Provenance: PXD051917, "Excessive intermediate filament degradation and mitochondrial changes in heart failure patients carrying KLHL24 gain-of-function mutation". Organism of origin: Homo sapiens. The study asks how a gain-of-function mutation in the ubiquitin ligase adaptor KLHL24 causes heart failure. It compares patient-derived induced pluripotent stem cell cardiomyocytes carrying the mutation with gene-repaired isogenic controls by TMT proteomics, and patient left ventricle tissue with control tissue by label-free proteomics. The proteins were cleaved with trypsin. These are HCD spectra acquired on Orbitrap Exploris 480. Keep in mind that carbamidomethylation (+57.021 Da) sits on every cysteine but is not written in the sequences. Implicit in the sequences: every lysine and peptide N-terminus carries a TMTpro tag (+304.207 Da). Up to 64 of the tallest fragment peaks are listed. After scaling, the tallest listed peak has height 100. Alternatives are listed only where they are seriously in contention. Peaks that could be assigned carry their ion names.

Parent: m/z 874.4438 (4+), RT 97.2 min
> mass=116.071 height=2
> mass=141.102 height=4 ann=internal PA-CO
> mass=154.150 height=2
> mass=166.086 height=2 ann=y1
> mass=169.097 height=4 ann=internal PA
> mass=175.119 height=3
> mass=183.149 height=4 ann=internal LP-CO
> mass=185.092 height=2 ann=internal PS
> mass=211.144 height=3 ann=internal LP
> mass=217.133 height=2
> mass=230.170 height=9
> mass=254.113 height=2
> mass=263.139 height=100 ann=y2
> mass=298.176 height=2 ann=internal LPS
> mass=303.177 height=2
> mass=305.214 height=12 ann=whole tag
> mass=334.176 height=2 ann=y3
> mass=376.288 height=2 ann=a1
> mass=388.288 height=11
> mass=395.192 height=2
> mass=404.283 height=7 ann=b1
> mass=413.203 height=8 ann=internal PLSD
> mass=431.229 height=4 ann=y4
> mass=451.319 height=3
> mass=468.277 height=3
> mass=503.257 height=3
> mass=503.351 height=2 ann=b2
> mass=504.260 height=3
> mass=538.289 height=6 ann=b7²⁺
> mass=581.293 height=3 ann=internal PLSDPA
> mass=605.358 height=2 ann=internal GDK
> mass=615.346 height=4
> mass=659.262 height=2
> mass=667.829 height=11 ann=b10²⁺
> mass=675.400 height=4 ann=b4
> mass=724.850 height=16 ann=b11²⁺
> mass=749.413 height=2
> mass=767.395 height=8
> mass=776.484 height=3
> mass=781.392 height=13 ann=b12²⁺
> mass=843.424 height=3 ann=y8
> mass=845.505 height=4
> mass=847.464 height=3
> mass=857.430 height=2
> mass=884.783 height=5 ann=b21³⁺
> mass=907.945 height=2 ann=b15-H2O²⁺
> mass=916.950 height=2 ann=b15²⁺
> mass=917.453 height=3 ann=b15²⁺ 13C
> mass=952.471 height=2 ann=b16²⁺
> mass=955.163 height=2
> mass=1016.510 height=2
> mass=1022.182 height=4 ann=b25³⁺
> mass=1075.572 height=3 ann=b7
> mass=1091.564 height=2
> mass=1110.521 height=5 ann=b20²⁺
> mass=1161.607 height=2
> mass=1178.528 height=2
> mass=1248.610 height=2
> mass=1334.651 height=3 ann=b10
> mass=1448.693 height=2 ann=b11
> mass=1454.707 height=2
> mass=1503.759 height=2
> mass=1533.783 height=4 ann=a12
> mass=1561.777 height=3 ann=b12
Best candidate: VVGDREN(deam)GSDNLPSSAGSGDKPLSDPAPF
Certainty: near certain
Competing matches: nothing close
Formula: C137[13C]14H238N36[15N]4O54
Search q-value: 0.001
From protein: Tumor protein D54 (TPD52L2, O43399)
Order not shown by the fragments: G3-D4, R5-N7, G8-D10, P13-S15, G17-D20, P22-D25